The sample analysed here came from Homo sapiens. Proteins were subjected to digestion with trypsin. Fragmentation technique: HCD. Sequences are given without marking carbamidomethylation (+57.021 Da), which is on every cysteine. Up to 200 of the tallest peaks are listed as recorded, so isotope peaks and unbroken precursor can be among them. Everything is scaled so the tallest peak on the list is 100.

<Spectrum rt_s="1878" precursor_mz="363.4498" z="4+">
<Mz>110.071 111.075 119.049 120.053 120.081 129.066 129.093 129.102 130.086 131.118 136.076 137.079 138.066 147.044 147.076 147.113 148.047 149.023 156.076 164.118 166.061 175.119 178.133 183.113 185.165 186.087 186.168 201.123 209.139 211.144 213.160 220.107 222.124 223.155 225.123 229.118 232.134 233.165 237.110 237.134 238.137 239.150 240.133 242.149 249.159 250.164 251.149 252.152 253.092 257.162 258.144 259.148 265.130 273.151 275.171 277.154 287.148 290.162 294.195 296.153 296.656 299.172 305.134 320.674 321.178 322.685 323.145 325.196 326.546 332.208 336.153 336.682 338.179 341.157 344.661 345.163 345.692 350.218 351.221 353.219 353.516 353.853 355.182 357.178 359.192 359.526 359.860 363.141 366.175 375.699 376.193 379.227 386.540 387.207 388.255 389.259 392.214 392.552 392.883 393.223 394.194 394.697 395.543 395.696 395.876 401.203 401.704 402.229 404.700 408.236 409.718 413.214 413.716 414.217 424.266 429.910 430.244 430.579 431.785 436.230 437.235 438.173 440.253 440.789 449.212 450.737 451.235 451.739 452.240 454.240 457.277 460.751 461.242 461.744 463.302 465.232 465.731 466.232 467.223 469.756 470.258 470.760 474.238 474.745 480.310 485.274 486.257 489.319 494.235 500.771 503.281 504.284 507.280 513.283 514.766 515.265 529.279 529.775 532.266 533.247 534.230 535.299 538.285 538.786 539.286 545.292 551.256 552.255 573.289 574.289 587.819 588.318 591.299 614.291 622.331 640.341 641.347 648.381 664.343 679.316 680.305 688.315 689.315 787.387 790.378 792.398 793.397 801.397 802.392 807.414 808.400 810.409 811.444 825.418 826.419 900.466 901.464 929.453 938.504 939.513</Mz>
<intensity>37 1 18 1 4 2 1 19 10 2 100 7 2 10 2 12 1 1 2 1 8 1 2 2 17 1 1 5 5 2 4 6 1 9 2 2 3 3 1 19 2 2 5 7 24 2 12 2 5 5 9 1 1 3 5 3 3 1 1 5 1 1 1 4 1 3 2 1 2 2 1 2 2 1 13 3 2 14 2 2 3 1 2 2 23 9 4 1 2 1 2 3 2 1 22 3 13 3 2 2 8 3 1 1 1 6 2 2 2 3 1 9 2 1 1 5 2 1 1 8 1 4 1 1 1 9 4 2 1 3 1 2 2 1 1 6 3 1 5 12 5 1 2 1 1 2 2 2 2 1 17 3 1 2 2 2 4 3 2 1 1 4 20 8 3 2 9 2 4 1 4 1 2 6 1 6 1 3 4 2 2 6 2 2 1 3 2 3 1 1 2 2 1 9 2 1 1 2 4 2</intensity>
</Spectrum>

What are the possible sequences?
YIVHLGQHN(deam)LQK
ID confidence: very high, 99%

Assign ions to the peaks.
mz,ion
110.071,H immonium
111.075,H immonium isotope
129.102,y(1)-H2O
130.086,y(1)-NH3
136.076,Y immonium
137.079,Y immonium isotope
147.113,y(1)
185.165,int. IV-CO
186.087,int. GQ
186.168,int. IV-CO isotope
201.123,int. N(deam)L-CO
209.139,int. VH-CO
213.160,int. IV
223.155,int. HL-CO
229.118,int. N(deam)L
237.134,int. VH
238.137,int. VH isotope
242.149,int. LQ
249.159,a(2)
250.164,a(2) isotope
251.149,int. HL
252.152,int. HL isotope
253.092,int. HN(deam)
257.162,y(2)-H2O
258.144,y(2)-NH3
259.148,y(2)-NH3 isotope
275.171,y(2)
277.154,b(2)
299.172,int. LGQ
320.674,y(5)^2+
321.178,y(5)^2+ isotope
322.685,y(11)^4+
323.145,int. GQH
350.218,int. IVH
351.221,int. IVH isotope
355.182,b(9)^3+
357.178,int. N(deam)LQ
359.192,y(9)^3+
359.526,y(9)^3+ isotope
359.860,y(9)^3+ 2nd isotope
366.175,int. HN(deam)L
376.193,y(6)-NH3^2+
388.255,y(3)
389.259,y(3) isotope
392.214,y(10)^3+
392.552,y(10)^3+ isotope
392.883,y(10)^3+ 2nd isotope
404.700,y(7)-NH3^2+
413.214,y(7)^2+
413.716,y(7)^2+ isotope
414.217,y(7)^2+ 2nd isotope
429.910,y(11)^3+
430.244,y(11)^3+ isotope
430.579,y(11)^3+ 2nd isotope
436.230,int. HLGQ
437.235,int. HLGQ isotope
438.173,int. GQHN(deam)
461.242,y(8)-NH3^2+
461.744,y(8)-NH3^2+ isotope
463.302,int. IVHL
469.756,y(8)^2+
470.258,y(8)^2+ isotope
470.760,y(8)^2+ 2nd isotope
485.274,y(4)-H2O
486.257,y(4)-NH3
494.235,int. QHN(deam)L
503.281,y(4)
504.284,y(4) isotope
513.283,b(4)
529.775,y(9)-NH3^2+
532.266,b(9)^2+
538.285,y(9)^2+
538.786,y(9)^2+ isotope
539.286,y(9)^2+ 2nd isotope
587.819,y(10)^2+
588.318,y(10)^2+ isotope
640.341,y(5)
641.347,y(5) isotope
808.400,y(7)-NH3
811.444,b(7)
825.418,y(7)
826.419,y(7) isotope
938.504,y(8)
939.513,y(8) isotope